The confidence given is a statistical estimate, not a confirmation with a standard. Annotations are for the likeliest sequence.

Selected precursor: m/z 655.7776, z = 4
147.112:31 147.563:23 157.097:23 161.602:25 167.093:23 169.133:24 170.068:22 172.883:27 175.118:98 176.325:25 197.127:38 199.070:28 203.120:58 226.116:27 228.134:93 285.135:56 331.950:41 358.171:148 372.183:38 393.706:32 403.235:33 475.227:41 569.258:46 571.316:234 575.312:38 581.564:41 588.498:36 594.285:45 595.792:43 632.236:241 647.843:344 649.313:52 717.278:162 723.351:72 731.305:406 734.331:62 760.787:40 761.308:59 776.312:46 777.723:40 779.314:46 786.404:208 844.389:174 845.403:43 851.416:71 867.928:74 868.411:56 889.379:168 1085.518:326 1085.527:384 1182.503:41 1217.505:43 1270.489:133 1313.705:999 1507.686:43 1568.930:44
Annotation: none
Best match: unassigned
Measured neutral mass: 2619.081 Da

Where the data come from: Species sampled: Homo sapiens. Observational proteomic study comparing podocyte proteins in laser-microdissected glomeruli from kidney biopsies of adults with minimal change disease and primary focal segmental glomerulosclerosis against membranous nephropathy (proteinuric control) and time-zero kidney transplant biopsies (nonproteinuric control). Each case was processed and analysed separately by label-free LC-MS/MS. Experimental condition: material: kidney glomeruli (laser-microdissected, FFPE biopsy); clinical group: control (time zero kidney transplant). The protease here was trypsin. Mass spectrometer used: Q Exactive.